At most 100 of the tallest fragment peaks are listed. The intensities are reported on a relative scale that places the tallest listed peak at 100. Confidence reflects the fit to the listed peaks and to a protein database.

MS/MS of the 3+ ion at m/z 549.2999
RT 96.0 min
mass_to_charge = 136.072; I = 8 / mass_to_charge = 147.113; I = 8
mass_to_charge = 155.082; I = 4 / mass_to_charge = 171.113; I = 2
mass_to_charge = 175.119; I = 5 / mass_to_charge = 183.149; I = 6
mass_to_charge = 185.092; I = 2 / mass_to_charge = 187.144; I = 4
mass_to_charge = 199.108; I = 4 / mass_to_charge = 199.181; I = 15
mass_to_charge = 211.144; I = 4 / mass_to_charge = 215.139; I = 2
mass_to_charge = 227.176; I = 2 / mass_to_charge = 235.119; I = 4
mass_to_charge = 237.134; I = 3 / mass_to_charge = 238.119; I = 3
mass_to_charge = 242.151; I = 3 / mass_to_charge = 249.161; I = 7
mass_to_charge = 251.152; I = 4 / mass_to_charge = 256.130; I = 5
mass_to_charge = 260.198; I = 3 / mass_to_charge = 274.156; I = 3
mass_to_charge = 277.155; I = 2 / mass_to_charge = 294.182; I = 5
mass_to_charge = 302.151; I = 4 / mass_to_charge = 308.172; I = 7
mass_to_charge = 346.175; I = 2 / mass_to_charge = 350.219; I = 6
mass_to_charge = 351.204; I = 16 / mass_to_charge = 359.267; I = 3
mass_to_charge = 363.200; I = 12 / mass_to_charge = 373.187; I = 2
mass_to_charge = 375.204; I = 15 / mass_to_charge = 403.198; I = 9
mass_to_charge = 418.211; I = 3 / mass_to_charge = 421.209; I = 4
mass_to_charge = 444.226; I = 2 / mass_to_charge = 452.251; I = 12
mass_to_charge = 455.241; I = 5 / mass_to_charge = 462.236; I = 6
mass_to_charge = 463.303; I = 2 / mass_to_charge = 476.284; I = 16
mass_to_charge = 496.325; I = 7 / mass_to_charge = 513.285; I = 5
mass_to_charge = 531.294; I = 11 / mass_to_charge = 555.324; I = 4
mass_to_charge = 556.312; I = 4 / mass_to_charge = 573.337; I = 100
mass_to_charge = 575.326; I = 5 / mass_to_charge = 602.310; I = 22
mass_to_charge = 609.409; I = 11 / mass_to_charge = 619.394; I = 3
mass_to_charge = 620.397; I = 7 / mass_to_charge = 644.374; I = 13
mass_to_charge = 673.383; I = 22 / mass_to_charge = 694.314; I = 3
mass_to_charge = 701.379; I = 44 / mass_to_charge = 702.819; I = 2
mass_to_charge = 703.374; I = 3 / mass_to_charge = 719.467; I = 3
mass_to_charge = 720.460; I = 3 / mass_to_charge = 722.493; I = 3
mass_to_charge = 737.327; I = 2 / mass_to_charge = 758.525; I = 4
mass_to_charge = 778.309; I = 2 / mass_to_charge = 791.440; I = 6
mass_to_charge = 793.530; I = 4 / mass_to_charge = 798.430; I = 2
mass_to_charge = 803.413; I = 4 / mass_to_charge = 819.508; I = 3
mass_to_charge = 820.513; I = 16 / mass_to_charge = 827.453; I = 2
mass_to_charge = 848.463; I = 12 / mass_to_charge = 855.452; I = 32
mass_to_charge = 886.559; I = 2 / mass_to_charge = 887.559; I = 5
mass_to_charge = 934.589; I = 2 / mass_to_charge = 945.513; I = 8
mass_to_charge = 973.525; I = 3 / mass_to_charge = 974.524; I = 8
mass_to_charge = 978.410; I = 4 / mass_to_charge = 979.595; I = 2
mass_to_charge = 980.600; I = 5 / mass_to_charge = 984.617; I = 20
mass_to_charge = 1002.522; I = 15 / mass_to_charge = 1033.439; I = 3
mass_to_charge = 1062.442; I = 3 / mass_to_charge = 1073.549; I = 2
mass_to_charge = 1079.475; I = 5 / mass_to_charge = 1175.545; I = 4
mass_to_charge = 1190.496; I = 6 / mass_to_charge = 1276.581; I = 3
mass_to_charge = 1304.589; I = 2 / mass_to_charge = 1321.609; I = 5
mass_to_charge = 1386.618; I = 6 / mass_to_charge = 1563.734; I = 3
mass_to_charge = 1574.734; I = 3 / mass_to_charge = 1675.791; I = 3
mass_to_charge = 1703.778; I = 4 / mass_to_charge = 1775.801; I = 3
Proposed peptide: [+57.0215]-LHFFVPGFAPLTSR
Estimated probability: 60%
Other contenders: LH[+57.0215]FFVPGFAPLTSR [25%]
Localization is not certain.
Precursor neutral mass: 1644.878 Da
Peak labels, taking the likeliest candidate:
155.082	PG internal
171.113	b(1)
175.119	y(1)
183.149	PL-CO internal
187.144	LT-CO internal
211.144	PL internal
215.139	LT internal
302.151	PGF internal
308.172	b(2)
346.175	y(3)-NH3
363.200	y(3)
373.187	PGFA internal
455.241	b(3)
476.284	y(4)
555.324	y(5)-H2O
556.312	y(5)-NH3
573.337	y(5)
602.310	b(4)
644.374	y(6)
673.383	a(5)
701.379	b(5)
791.440	y(7)
798.430	b(6)
827.453	a(7)
848.463	y(8)
855.452	b(7)
945.513	y(9)
974.524	a(8)
1002.522	b(8)
1073.549	b(9)

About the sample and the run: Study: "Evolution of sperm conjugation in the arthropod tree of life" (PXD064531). The digest was prepared with trypsin. Mass spectrometer used: Orbitrap Fusion Lumos.